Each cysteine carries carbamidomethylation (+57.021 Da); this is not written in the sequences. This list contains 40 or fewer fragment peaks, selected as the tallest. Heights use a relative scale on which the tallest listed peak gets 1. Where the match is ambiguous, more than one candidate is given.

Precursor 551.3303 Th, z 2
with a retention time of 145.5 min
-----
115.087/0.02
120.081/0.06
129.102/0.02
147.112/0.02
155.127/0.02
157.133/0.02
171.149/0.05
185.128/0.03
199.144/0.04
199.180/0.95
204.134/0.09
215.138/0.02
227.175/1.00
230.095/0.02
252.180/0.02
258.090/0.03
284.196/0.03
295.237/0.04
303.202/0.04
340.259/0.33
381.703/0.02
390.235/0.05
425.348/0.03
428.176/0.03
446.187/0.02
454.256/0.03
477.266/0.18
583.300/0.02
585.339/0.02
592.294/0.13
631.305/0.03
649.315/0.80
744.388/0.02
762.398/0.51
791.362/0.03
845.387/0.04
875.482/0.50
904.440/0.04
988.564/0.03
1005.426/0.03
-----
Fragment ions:
147.112 y1+ +K
204.134 y2+ +G
303.202 y3+ +V
390.235 y4+ +S
477.266 y5+ +S
592.294 y6+ +N(+0.98)
649.315 y7+ +G
762.398 y8+ +I
381.703 y8++
875.482 y9+ +I
988.564 y10+ +L
227.175 b2+ +LL
340.259 b3+ +I
129.102 y1-H2O+
631.305 y7-H2O+
744.388 y8-H2O+
199.180 a2+
284.196 int. IIG
Proposed peptide: LLIIGN(+0.98)SSVGK (prob. 55%); alternatively LLLIGN(+0.98)SSVGK (prob. 30%); alternatively ILIIGN(+0.98)SSVGK (prob. 10%)
Leucine and isoleucine cannot be told apart here.
Observed mass: 1100.646 Da

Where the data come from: The sample was sourced from Homo sapiens. The protease used was trypsin. Fragmentation was carried out by HCD.